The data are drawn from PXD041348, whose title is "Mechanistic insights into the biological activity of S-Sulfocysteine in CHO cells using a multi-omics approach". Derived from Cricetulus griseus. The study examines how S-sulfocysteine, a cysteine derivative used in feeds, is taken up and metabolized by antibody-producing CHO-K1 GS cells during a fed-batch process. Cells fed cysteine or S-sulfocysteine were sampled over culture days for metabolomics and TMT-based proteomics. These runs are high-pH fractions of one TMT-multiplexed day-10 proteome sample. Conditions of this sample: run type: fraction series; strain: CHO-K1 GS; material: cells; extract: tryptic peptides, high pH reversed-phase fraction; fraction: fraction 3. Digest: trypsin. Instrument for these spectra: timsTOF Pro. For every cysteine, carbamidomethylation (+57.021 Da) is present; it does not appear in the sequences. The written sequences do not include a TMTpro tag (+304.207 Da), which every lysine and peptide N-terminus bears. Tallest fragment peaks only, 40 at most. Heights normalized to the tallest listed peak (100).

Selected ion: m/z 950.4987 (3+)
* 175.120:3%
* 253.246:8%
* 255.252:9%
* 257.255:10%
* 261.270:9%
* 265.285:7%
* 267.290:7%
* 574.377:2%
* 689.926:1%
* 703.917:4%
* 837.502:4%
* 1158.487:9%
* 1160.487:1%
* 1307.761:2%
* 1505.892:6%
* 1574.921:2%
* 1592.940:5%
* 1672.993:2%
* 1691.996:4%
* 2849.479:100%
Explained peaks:
ion	m/z
y1 +R	175.120
y9	1158.487
b5++	574.377
b6 +C	1307.761
b7++ +V	703.917
b8 +V	1505.892
b9 +S	1592.940
b10 +V	1691.996
b9-H2O	1574.921
b10-H2O++	837.502
precursor	2849.479
Sequence: KPVVDCVVSVPCFYTDAER
ID confidence: 0.90
Could also be: n/a
Elemental formula: C114[13C]14H203N27[15N]4O37S2
Theoretical neutral mass: 2848.4749 Da
Bonds covered: 7 of 18
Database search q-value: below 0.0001